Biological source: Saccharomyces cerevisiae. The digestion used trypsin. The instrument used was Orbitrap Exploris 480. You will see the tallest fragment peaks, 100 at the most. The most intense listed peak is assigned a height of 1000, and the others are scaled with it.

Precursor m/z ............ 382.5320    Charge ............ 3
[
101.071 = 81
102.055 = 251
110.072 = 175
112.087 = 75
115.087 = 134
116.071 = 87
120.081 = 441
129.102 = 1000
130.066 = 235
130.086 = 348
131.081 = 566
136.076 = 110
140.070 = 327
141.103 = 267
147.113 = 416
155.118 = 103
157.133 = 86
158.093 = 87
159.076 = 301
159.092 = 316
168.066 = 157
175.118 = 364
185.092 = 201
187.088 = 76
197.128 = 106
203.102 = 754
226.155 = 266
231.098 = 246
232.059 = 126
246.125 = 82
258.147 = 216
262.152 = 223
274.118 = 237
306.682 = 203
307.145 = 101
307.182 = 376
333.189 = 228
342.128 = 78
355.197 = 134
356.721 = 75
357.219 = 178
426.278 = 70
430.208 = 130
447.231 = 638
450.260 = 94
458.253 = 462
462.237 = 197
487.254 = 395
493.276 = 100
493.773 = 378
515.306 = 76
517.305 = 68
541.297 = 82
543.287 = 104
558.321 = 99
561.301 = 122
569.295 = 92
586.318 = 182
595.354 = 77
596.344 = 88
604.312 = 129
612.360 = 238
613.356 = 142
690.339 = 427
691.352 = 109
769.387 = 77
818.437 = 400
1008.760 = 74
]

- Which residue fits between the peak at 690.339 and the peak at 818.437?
  They sit 128.098 apart, and that matches lysine (K) (residue mass 128.095).

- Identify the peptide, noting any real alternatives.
  TEPKEVWEK
Assignment confidence: firm

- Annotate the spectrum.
  147.113 y1 +K, 462.237 y3 +WE, 561.301 y4 +V, 690.339 y5 +E, 818.437 y6 +K, 458.253 y7++ +P, 231.098 b2 +TE, 129.102 y1-H2O, 130.086 y1-NH3, 258.147 y2-H2O, 130.066 y2-NH3++, 543.287 y4-H2O, 203.102 a2, 355.197 int EPK, 769.387 int PKEVWE, 102.055 imm E, 159.092 imm W

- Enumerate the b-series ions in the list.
  b2.

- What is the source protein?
  Small ribosomal subunit protein uS4m (NAM9, P27929), residues 191 to 199.

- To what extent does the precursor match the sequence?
  The mass error is -2.0 ppm, as the calculated m/z is 382.5328.

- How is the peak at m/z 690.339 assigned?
  m/z 690.339 represents y5, namely the last 5 residues (EVWEK), charge 1+.